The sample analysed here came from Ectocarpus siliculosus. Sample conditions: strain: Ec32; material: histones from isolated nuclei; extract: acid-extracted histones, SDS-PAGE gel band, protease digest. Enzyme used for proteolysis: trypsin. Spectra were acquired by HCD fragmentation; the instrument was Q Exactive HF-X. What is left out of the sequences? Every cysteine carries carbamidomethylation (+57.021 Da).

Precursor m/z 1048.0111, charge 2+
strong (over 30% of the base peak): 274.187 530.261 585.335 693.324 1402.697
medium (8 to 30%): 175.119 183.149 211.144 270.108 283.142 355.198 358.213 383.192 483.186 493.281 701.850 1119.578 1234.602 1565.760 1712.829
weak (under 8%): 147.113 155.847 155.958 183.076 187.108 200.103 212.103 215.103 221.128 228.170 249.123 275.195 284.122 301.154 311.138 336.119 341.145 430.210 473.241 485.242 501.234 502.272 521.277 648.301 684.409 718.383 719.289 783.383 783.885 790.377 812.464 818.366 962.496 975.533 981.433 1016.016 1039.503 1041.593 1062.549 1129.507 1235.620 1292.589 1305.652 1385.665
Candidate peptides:
- GDPLFYPADGSYQVPVDVR: 99%
Formula: C96H139N23O30
Calculated monoisotopic mass: 2094.0058 Da
Mass error: +0.9 ppm
Intensity explained: 82%
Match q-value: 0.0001
Protein match: Polyketide Synthase III (PKS, D8LJ35)
Position in protein: 106-124
Order not shown by the fragments: G1-P3, P15-D17
Peak annotations:
ion	m/z
y1	175.119
internal PL-CO	183.149
internal VD-CO	187.108
internal PL	211.144
internal VD	215.103
b3	270.108
y2	274.187
internal FY-CO	283.142
internal PAD	284.122
internal FY	311.138
internal PADG	341.145
a4	355.198
internal PLF	358.213
b4	383.192
internal DPLF	473.241
internal PLFY	521.277
b5	530.261
y5	585.335
y6	684.409
b6	693.324
y13(2+)	701.850
y14(2+)	783.383
y14(2+) M+1	783.885
b7	790.377
y7	812.464
y8	975.533
precursor-NH3(2+)	1039.503
y9	1062.549
y10	1119.578
y11	1234.602
y12	1305.652
y13-NH3	1385.665
y13	1402.697
y14	1565.760
y15	1712.829